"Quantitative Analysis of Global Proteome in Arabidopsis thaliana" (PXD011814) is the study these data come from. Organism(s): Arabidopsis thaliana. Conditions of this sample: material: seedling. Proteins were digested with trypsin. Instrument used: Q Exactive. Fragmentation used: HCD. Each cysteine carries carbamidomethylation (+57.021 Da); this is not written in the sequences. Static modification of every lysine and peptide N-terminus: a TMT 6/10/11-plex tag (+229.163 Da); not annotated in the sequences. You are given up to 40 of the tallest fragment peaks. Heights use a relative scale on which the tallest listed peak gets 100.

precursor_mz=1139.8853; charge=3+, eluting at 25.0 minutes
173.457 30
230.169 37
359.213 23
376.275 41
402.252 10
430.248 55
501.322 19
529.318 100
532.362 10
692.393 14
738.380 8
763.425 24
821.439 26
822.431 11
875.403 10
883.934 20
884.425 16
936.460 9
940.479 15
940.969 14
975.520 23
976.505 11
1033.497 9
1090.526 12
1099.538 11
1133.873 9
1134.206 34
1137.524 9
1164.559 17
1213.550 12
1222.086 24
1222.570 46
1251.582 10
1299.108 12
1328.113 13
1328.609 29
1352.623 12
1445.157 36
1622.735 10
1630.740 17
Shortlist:
  EAVPHPDDRVEYELWTNSNDECGVK - almost certain, 99%
Elemental formula: C142[13C]8H227N37[15N]2O50S
Mass error: -0.2 ppm
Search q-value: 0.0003
Interpreted peaks:
230.169 → intact tag
359.213 → b1
376.275 → y1
402.252 → a2
430.248 → b2
501.322 → a3
529.318 → b3
532.362 → y3
692.393 → y4
763.425 → b5
821.439 → y5
875.403 → b13-NH3^2+
883.934 → b13^2+
936.460 → y6
940.479 → b14^2+
975.520 → b7
1033.497 → b15^2+
1090.526 → b8
1133.873 → parent-H2O^3+
1134.206 → parent-NH3^3+
1137.524 → y8
1164.559 → y17^2+
1213.550 → y18-NH3^2+
1222.086 → y18^2+
1251.582 → y9
1299.108 → b20^2+
1328.113 → y20^2+
1328.609 → y20^2+ isotope
1352.623 → y10
1445.157 → y22^2+